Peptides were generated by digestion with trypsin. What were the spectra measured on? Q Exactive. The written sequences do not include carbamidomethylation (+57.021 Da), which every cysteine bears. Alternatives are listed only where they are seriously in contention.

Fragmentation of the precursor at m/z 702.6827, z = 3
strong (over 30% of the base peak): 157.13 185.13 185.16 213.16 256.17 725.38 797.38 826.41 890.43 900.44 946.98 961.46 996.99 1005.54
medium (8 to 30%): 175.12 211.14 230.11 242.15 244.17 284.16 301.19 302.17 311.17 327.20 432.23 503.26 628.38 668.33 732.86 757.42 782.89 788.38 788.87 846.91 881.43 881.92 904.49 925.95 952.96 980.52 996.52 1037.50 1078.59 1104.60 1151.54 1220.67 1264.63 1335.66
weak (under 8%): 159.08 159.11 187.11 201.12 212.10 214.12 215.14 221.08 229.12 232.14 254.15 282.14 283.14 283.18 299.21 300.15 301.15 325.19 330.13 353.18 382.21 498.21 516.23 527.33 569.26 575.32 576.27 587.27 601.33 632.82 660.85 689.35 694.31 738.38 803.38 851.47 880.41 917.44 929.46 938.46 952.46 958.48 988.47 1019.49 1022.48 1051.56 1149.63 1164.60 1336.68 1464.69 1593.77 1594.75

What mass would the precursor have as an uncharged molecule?
M = (m/z − 1.00728) × 3 = 2105.026 Da.

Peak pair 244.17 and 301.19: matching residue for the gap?
Difference 57.02, in line with glycine (G) (residue mass 57.02).

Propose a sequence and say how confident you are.
IAAATVDEALNHPNWAMGPK - 99%

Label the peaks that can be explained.
| m/z | ion |
|---|---|
| 244.17 | y2 +PK |
| 301.19 | y3 +G |
| 432.23 | y4 +M |
| 503.26 | y5 +A |
| 689.35 | y6 +W |
| 900.44 | y8 +PN |
| 1037.50 | y9 +H |
| 1151.54 | y10 +N |
| 576.27 | y10 2+ |
| 1264.63 | y11 +L |
| 632.82 | y11 2+ |
| 1335.66 | y12 +A |
| 668.33 | y12 2+ |
| 1464.69 | y13 +E |
| 732.86 | y13 2+ |
| 890.43 | y16 2+ +TVD |
| 925.95 | y17 2+ +A |
| 961.46 | y18 2+ +A |
| 996.99 | y19 2+ +A |
| 185.13 | b2 +IA |
| 256.17 | b3 +A |
| 327.20 | b4 +A |
| 283.18 | y3-H2O |
| 284.16 | y3-NH3 |
| 881.43 | y16-H2O 2+ |
| 952.46 | y18-H2O 2+ |
| 952.96 | y18-NH3 2+ |
| 988.47 | y19-NH3 2+ |
| 157.13 | a2 |
| 299.21 | a4 |
| 201.12 | int TV |
| 212.10 | int PN |
| 214.12 | int AAA |
| 881.92 | y16-H2O 2+ isotope |

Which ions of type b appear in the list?
b2, b3 and b4.

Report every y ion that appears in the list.
y2, y3, y4, y5, y6, y8, y9, y10, y11, y12, y13, y16, y17, y18 and y19.